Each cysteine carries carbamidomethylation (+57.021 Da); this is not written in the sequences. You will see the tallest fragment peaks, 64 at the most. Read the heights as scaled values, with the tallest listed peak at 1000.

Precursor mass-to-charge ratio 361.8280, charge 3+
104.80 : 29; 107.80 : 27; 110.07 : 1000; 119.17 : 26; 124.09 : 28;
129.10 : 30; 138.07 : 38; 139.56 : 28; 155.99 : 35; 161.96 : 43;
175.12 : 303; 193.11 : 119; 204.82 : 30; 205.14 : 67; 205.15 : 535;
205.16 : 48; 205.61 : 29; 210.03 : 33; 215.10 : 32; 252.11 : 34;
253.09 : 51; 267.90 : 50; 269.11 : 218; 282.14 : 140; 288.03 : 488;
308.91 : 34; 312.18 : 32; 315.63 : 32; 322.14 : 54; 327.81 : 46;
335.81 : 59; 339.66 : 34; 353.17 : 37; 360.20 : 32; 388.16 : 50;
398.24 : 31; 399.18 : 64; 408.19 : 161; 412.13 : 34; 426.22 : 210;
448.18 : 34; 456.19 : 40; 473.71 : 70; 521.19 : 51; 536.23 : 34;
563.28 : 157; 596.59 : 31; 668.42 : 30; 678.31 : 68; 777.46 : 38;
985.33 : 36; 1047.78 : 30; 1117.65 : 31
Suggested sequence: HMHDHNHR
Certainty: almost certain, 99%
Modifications: none; Chemical formula: C43H62N20O12S; Theoretical neutral mass: 1082.4577 Da; Precursor error: +4.1 ppm; Bonds covered: 7 of 7; Protein: Zinc transporter ZIP10 (SLC39A10, Q9ULF5); Species: Homo sapiens; Measured neutral mass: 1082.462 Da
Fragment ions: 175.12: y1, 312.18: y2, 426.22: y3, 563.28: y4, 282.14: y4^2, 678.31: y5, 339.66: y5^2, 408.19: y6^2, 473.71: y7^2, 269.11: b2, 521.19: b4, 399.18: y6-H2O^2, 388.16: b3-H2O, 252.11: HN internal, 253.09: HD internal, 110.07: H immonium

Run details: Organism of origin: Homo sapiens. Protease for the digest: trypsin. These are HCD spectra.